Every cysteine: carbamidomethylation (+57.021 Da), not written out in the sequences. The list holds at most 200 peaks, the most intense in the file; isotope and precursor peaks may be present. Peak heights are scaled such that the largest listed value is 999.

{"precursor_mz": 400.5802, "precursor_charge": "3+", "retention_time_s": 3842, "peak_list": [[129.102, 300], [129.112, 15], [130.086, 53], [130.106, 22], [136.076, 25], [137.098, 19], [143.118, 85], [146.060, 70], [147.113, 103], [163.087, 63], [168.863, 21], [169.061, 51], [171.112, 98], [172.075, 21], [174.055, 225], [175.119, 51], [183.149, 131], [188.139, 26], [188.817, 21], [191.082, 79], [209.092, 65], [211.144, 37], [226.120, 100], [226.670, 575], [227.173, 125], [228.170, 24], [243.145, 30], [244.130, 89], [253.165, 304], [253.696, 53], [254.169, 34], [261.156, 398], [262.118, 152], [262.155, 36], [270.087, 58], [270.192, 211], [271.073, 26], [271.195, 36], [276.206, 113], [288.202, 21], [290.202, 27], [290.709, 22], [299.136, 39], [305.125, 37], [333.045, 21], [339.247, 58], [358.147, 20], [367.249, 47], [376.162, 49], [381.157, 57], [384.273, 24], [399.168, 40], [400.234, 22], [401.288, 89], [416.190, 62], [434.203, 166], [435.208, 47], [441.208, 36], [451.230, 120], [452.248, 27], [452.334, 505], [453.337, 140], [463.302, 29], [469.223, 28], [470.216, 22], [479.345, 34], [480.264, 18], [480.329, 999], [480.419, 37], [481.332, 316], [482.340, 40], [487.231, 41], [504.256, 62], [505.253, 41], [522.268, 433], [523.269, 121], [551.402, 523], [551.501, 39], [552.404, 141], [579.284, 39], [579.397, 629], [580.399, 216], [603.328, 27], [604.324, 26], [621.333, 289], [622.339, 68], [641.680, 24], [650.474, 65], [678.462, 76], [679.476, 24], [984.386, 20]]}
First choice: LRPIVVAW(kyn)NK [0.90]
Modified residues: oxidation to kynurenine on W8
Calculated mass: 1198.7186 Da
Error: +0.1 ppm
Matched intensity: 74%
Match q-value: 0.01
From protein: Extra-cytoplasmic Solute Receptor protein (bug, Q1LR19)
Residues: 220-229
Taxon: Cupriavidus metallidurans
Neutral mass: 1198.719 Da
Order taken from the database: L1-R2
Fragment assignments: 129.102 (y1-H2O) | 129.112 (Imm-R) | 130.086 (y1-NH3) | 130.106 (y1-H2O M+1) | 143.118 (internal-VA-CO) | 147.113 (y1) | 171.112 (internal-VA) | 175.119 (b3-H2O^2) | 183.149 (internal-PI-CO) | 211.144 (internal-PI) | 226.120 (y3^2) | 243.145 (y2-H2O) | 244.130 (y2-NH3) | 253.165 (b2-NH3) | 254.169 (b2-NH3 M+1) | 261.156 (y2) | 262.118 (internal-AW(kyn)) | 270.192 (b2) | 271.195 (b2 M+1) | 290.202 (b5^2) | 305.125 (internal-W(kyn)N) | 339.247 (a3) | 367.249 (b3) | 376.162 (internal-AW(kyn)N) | 434.203 (y3-NH3) | 435.208 (y3-NH3 M+1) | 451.230 (y3) | 452.334 (a4) | 453.337 (a4 M+1) | 463.302 (b4-NH3) | 480.329 (b4) | 481.332 (b4 M+1) | 482.340 (b4 M+2) | 504.256 (y4-H2O) | 522.268 (y4) | 523.269 (y4 M+1) | 551.402 (a5) | 552.404 (a5 M+1) | 579.397 (b5) | 580.399 (b5 M+1) | 621.333 (y5) | 622.339 (y5 M+1) | 650.474 (a6) | 678.462 (b6)

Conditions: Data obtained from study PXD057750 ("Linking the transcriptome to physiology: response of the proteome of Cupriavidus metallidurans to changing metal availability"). Source species: Cupriavidus metallidurans CH34. Sample conditions: medium: Tris-buffered mineral salt medium with sodium gluconate. The peptides result from digestion with trypsin. Fragmentation: HCD; instrument: Orbitrap Exploris 480.